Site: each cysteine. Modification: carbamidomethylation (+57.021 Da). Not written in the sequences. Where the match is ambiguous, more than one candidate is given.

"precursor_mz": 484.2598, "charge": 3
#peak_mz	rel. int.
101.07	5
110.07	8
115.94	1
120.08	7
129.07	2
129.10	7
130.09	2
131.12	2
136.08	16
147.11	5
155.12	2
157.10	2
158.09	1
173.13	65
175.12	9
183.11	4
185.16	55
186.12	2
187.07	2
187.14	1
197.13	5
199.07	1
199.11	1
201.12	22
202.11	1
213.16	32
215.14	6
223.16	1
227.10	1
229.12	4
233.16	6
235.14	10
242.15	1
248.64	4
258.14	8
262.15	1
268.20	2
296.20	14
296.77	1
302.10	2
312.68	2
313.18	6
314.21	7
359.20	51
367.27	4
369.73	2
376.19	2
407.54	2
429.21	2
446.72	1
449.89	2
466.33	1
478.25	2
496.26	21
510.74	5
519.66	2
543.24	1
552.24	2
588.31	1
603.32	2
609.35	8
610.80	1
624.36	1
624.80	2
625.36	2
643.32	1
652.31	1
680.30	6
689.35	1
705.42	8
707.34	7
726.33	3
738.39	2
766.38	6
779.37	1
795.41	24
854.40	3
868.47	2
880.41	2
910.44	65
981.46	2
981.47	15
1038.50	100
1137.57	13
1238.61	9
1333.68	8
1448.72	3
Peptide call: VLTVGAN[Deamidated]GELHPSR - 99%
PTMs: deamidation on N7; Formula: C62H103N19O21; Calculated monoisotopic mass: 1449.7576 Da; Mass error: -0.0 ppm; Intensity explained: 80%; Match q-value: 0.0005; Residues the ladder does not order: V1-L2, P12-S13
Fragment assignments: 101.07 GA-CO internal | 110.07 Imm-H | 129.07 GA internal | 129.10 VG-CO internal | 157.10 VG internal | 158.09 y1-NH3 | 173.13 TV-CO internal | 175.12 y1 | 183.11 TV-H2O internal | 185.16 a2 | 187.07 AN[Deamidated] internal | 187.14 LT-CO internal | 197.13 LT-H2O internal | 201.12 TV internal | 213.16 b2 | 215.14 LT internal | 248.64 y4++ | 258.14 TVG internal | 296.20 b3-H2O | 302.10 N[Deamidated]GE internal | 314.21 b3 | 359.20 y3 | 446.72 y8-H2O++ | 478.25 precursor-H2O+++ | 496.26 y4 | 510.74 y10-H2O++ | 609.35 y5 | 610.80 y12-H2O++ | 738.39 y6 | 795.41 y7 | 910.44 y8 | 981.47 y9 | 1038.50 y10 | 1137.57 y11 | 1238.61 y12 | 1333.68 y13-H2O

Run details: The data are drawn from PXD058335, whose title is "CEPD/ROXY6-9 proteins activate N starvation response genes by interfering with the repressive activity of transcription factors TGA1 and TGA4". The biological material was derived from Arabidopsis thaliana. Sample details: strain: Col-0; material: root; treatment: biotin 150 µM, 1 h; extract: streptavidin pull-down of biotinylated proteins. Digestion of the proteins employed trypsin. Instrument used: Q Exactive HF. Fragment peaks have been charge-reduced to 1+ wherever their charge could be determined.